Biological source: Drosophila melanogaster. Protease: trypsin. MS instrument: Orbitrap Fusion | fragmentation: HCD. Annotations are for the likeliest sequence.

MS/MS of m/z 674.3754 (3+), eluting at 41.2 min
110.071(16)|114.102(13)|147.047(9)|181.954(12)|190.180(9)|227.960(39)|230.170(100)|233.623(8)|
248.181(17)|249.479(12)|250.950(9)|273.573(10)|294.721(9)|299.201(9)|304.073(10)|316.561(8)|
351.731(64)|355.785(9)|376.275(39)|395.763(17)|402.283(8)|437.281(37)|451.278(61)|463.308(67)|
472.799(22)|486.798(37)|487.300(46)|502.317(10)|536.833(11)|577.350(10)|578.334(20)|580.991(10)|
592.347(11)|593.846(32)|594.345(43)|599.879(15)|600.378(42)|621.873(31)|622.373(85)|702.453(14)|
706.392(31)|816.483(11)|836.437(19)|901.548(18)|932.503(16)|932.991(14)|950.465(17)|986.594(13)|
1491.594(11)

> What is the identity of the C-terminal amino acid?
Residue: lysine (K).

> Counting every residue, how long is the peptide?
Residues: 13.

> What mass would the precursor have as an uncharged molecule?
In daltons, 2020.104, from (m/z − 1.00728) × 3.

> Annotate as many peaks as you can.
230.17 → cleaved tag
351.73 → b2^2
376.28 → y1
451.28 → b4^2
463.31 → y2
486.80 → b5^2
487.30 → b5^2+i
578.33 → y3
593.85 → b7^2
594.35 → b7^2+i
702.45 → b2
706.39 → y5
901.55 → b4
950.47 → y7

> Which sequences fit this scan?
(+229.16)-K(+229.16)DAQAVDEGADSK(+229.16), 0.99

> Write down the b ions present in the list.
b2, b4, b5 and b7.

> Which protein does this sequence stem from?
Kinesin-like protein costa (cos, O16844), residues 31 to 43.